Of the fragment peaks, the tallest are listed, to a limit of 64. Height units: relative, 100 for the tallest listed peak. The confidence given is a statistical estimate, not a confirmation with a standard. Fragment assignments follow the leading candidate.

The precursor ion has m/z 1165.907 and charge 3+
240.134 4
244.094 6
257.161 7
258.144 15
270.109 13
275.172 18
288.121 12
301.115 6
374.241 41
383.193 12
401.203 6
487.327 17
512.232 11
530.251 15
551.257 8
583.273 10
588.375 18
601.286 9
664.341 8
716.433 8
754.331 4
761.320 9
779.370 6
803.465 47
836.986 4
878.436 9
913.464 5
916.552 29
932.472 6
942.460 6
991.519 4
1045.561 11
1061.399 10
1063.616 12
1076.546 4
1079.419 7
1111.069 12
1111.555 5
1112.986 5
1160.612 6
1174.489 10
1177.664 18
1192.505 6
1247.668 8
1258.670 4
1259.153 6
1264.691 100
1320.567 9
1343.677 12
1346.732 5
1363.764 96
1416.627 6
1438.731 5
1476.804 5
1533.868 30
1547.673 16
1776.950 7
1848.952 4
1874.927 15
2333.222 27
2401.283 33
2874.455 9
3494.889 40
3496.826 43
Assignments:
ion	m/z
y11	1264.691
y12	1363.764
y7	803.465
y3	374.241
y14	1533.868
y8	916.552
y2	275.172
y5	588.375
y10	1177.664
y4	487.327
b14	1547.673
y2-NH3	258.144
b5	530.251
b3-H2O	270.109
b3	288.121
y9	1063.616
b4-H2O	383.193
b5-H2O	512.232
b6-H2O	583.273
b11-H2O	1174.489
b10-H2O	1061.399
b6	601.286
b12	1320.567
b7	761.320
y11-NH3	1247.668
y6	716.433
b10	1079.419
y16	1776.950
y2-H2O	257.161
int. NEG	301.115
b4	401.203
int. NE	244.094
b11	1192.505
y12-NH3	1346.732
Ranked matches:
1. DATLEAC[Carbamidomethyl]C[Carbamidomethyl]GTLQNLTANEGIVSNFLSQTIVQK, probability 0.99
Modifications: carbamidomethylation on C7 and carbamidomethylation on C8
Chemical formula: C147H243N41O53S2
Calculated monoisotopic mass: 3494.7021 Da
Share of listed intensity explained: 67%
Bond coverage: 22 of 31
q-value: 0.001
Source protein: Plakophilin 1b (pkp1b, E7FBR0)
Species: Danio rerio
Precursor neutral mass: 3494.699 Da
Residues the ladder does not order: D1-T3, C8-T10, N13-L14, T15-A16, N17-E18, G19-I20, Q31-K32

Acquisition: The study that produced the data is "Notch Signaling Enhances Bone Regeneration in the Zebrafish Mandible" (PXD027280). Sample origin: Danio rerio. Recorded for this sample: material: regenerating mandible tissue. The enzyme used for digestion was trypsin. The instrument was Q Exactive HF. Fragments with a clear isotope pattern were recalculated as singly charged ions.